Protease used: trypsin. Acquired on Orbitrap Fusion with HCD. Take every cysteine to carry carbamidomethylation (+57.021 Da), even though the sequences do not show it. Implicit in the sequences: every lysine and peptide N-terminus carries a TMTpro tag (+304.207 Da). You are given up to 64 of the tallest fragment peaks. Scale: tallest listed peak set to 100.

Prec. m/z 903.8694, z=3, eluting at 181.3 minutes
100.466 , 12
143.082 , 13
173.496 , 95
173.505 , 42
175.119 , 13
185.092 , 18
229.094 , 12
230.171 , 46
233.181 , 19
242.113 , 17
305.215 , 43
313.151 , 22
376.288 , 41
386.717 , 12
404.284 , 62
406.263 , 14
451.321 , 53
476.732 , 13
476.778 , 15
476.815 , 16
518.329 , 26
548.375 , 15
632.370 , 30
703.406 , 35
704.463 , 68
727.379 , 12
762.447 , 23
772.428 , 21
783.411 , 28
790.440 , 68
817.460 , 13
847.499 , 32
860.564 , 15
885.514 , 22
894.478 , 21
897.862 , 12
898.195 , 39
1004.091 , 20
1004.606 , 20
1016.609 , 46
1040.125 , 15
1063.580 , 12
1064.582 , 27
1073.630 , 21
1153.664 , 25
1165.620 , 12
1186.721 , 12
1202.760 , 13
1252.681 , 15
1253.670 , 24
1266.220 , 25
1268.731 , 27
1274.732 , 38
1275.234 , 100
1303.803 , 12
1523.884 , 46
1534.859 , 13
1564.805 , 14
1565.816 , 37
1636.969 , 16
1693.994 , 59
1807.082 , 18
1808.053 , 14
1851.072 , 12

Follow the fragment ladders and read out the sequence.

The precursor, m/z 903.8694 with charge state 3+, has neutral mass 2708.586 Da.

Stepping through the y ions from the C-terminus, beginning from water plus a proton (19.018):
y1 451.321: +432.303 = K(+304.21)
y? 704.463: +253.142 = a gap that may be P + R (this step gives no order)
y? 860.564: +156.101 = R
y? 1202.760: +342.196 = a gap that may be R + W (this step gives no order)
y? 1303.803: +101.043 = T
y? 1523.884: +220.081 = a gap that may be G + Y (this step gives no order)
y? 1636.969: +113.085 = L/I
y? 1693.994: +57.025 = G
y? 1807.082: +113.088 = L/I
Going from the last y ion to the whole peptide (MH+): 902.51 = a stretch of undetermined residues

b series, read from the N-terminus, beginning at a proton (1.007):
b1 404.284: +403.277 = V with the terminal +304.21
b2 518.329: +114.045 = N
b3 632.370: +114.041 = N
b4 703.406: +71.036 = A
b5 790.440: +87.034 = S
b7 1016.609: +226.169 = a gap consistent with L/I + L/I
b8 1073.630: +57.021 = G
b9 1186.721: +113.091 = L/I

Joining the ladders at b 790.440 and y 1807.082: 113.08 = L/I

Together the steps give VNNASLLGL{220.081}T{342.196}R{253.142}K, with each open stretch written as its mass. L stands for leucine or isoleucine, which have the same mass.

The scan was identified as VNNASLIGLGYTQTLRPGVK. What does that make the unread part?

GY weighs 220.085, for the gap of 220.081.
QTL weighs 342.190, for the gap of 342.196.
PGV weighs 253.143, for the gap of 253.142.
Peptide mass: 2708.583 Da (calculated).

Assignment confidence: confident, 99%
What each peak is: 229.094 is internal-NN; 305.215 is tag ion; 376.288 is a1; 404.284 is b1; 451.321 is y1; 518.329 is b2; 632.370 is b3; 703.406 is b4; 704.463 is y4; 762.447 is y11++; 772.428 is b5-H2O; 790.440 is b5; 847.499 is y13++; 860.564 is y5; 885.514 is b6-H2O; 897.862 is parent-H2O+++; 898.195 is parent-NH3+++; 1016.609 is b7; 1073.630 is b8; 1153.664 is y19++; 1186.721 is b9; 1202.760 is y8; 1303.803 is y9; 1523.884 is y11; 1636.969 is y12; 1693.994 is y13; 1807.082 is y14